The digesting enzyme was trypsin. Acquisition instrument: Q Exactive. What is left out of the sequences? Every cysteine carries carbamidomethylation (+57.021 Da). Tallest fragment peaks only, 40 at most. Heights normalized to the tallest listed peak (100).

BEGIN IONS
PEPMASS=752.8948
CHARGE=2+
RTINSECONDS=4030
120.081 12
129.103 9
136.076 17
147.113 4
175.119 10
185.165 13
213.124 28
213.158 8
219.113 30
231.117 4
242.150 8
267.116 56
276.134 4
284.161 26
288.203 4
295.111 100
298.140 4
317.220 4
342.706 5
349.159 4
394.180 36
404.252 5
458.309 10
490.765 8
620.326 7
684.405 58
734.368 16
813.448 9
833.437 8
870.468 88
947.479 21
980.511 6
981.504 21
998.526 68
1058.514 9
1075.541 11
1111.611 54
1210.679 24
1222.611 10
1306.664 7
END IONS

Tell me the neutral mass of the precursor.
The m/z less the proton mass (1.00728), all multiplied by 2, is 1503.775 Da.

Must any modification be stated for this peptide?
No reportable modification.

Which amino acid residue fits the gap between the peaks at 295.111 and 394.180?
Measured gap 99.069 versus residue mass 99.068: a match to valine (V).

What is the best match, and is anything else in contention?
YMVIQGEPEAVIR [confident]

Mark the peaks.
- Y immonium, 136.076
- y1, 175.119
- internal-VI-28, 185.165
- internal-VI, 213.158
- internal-MV, 231.117
- internal-IQ, 242.150
- a2, 267.116
- y2, 288.203
- b2, 295.111
- internal-PEA, 298.140
- y6(2+), 342.706
- b3, 394.180
- y4, 458.309
- y9-18(2+), 490.765
- y6, 684.405
- y7, 813.448
- y8, 870.468
- y9-18, 980.511
- y9-17, 981.504
- y9, 998.526
- y10, 1111.611
- y11, 1210.679

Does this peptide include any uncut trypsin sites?
No.

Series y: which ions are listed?
y1, y2, y4, y6, y7, y8, y9, y10 and y11.